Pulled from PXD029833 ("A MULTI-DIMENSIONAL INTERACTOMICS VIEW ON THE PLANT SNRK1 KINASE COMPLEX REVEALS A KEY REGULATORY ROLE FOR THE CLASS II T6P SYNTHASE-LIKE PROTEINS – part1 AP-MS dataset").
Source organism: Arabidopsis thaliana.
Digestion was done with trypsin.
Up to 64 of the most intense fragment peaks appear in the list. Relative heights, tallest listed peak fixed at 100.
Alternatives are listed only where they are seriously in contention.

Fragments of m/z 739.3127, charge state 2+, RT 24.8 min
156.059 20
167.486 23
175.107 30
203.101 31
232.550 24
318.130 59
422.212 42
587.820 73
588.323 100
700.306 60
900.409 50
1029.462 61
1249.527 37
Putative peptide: TTDMETVYDM[Oxidation]GAK (prob. 99%)
Matched intensity: 55%; Backbone bonds with an ion: 6 of 12
Matched peaks:
- 1029.462: y(9)
- 700.306: y(6)
- 318.130: b(3)
- 900.409: y(8)
- 422.212: y(4)
- 203.101: b(2)
- 175.107: a(2)